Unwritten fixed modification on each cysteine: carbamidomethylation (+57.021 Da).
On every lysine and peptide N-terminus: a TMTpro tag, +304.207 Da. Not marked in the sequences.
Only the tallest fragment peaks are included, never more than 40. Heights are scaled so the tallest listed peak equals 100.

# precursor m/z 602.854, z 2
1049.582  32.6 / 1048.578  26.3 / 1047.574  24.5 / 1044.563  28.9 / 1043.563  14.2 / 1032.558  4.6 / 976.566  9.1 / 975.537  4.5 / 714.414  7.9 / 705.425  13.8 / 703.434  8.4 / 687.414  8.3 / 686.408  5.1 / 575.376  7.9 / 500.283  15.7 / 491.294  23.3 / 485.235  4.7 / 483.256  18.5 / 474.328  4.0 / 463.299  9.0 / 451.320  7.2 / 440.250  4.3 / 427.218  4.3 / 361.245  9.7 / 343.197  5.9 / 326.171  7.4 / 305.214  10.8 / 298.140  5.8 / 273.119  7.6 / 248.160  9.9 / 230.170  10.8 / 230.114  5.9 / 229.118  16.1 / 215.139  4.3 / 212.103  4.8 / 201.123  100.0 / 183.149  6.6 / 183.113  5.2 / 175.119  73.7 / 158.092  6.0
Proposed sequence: WITPLDR [0.70]
Fragment assignments:
175.119 y1
491.294 b1
483.256 y4-NH3
500.283 y4
705.425 b3
305.214 whole tag
463.299 a1
687.414 b3-H2O
714.414 y6
273.119 y2-NH3
326.171 int PLD
158.092 y1-NH3
427.218 int TPLD

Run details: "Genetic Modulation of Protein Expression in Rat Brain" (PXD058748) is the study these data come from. The analysed material came from Rattus norvegicus. Conditions of this sample: material: whole brain. Proteolysis was carried out with trypsin. The instrument in this experiment was Orbitrap Fusion; ions were fragmented by HCD.